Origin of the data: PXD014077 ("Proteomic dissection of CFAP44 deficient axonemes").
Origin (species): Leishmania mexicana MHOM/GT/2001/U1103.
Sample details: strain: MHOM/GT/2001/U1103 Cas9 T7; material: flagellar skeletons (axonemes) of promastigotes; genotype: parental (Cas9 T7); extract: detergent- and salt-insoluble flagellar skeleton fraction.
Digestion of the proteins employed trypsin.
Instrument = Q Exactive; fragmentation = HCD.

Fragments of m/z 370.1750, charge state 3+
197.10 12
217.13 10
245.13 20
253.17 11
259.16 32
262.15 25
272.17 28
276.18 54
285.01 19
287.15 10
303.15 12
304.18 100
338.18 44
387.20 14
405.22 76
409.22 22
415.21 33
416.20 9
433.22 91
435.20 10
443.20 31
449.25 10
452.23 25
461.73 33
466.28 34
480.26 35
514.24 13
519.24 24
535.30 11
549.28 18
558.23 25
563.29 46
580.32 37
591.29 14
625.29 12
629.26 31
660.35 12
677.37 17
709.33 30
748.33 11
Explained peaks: {"262.15": "y2 +SR", "409.22": "y3 +F", "480.26": "y4 +A", "709.33": "y7 +GGD", "433.22": "y8²⁺ +R", "461.73": "y9²⁺ +G", "519.24": "y10²⁺ +D", "514.24": "b6", "629.26": "b7 +D", "245.13": "y2-NH3"}
Hits:
#1 ADGRGGDAFSR (prob. 99%)
Monoisotopic mass: 1107.5057 Da
Explained intensity: 29%
Cleavages seen: 8 of 10
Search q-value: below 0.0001
Observed mass: 1107.503 Da